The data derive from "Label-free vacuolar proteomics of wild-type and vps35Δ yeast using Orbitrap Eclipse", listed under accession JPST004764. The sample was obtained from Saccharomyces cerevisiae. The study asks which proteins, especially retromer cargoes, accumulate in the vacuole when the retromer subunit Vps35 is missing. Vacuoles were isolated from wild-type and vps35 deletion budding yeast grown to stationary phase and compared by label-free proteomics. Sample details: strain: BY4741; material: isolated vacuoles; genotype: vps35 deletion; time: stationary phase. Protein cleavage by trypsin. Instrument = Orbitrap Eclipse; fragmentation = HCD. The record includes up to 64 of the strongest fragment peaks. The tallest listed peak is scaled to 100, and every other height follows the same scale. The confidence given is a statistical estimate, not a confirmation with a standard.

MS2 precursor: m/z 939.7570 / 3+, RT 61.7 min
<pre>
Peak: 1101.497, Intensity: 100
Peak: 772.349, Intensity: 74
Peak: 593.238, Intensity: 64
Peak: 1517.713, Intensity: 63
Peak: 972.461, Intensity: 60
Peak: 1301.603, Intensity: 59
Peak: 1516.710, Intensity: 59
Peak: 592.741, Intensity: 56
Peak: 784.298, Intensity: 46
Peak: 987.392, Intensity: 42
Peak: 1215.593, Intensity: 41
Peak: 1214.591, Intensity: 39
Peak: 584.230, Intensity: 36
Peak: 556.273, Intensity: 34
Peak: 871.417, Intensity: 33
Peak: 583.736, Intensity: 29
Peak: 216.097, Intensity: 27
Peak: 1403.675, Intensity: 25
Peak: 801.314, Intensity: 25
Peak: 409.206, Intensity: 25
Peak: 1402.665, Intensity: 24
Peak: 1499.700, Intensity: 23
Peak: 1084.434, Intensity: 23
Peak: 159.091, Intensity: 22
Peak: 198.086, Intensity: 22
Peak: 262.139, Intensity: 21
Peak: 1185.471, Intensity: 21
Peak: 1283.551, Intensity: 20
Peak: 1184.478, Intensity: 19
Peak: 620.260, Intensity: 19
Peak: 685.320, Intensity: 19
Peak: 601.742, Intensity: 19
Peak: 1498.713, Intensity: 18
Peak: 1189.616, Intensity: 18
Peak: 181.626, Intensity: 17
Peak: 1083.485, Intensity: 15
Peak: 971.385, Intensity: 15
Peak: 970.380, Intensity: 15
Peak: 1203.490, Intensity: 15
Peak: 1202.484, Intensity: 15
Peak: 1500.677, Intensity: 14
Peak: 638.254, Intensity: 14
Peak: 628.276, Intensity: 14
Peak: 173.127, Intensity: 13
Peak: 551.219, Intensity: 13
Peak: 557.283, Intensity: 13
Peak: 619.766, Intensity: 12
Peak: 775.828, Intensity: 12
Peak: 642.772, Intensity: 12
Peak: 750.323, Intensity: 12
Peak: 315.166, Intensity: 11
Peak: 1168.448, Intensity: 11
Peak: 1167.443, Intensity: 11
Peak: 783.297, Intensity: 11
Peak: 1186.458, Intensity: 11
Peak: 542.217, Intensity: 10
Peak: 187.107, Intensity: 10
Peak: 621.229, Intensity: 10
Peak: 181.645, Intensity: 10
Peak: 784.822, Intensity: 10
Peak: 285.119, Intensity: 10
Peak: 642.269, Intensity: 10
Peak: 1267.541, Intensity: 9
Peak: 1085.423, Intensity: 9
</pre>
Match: QQHDEYWNTVNTSIETVSEFFDK (prob. 99%)
Modifications: none | Calculated mass: 2816.2566 Da | Precursor error: -2.6 ppm | Intensity explained: 76% | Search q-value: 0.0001 | From protein: Oxysterol-binding protein homolog 1 (SWH1, P35845) | Organism: Saccharomyces cerevisiae | Stretches of unproven order: Q1-E5, D22-K23
Peak identities: 159.091 (immonium W) | 187.107 (int. VS) | 198.086 (int. NT-18) | 216.097 (int. NT) | 262.139 (y2) | 315.166 (int. NTV) | 409.206 (y3) | 542.217 (b8-18^2+) | 551.219 (b8^2+) | 556.273 (y4) | 592.741 (b9-18^2+) | 593.238 (b9-17^2+) | 601.742 (b9^2+) | 621.229 (b5-17) | 638.254 (b5) | 642.269 (b10-18^2+) | 642.772 (b10-17^2+) | 685.320 (y5) | 772.349 (y6) | 783.297 (b6-18) | 801.314 (b6) | 871.417 (y7) | 972.461 (y8) | 987.392 (b7) | 1083.485 (y9-18) | 1101.497 (y9) | 1184.478 (b9-18) | 1185.471 (b9-17) | 1202.484 (b9) | 1203.490 (b9 13C) | 1214.591 (y10) | 1215.593 (y10 13C) | 1283.551 (b10-18) | 1301.603 (y11) | 1402.665 (y12) | 1403.675 (y12 13C) | 1498.713 (y13-18) | 1499.700 (y13-17) | 1516.710 (y13) | 1517.713 (y13 13C)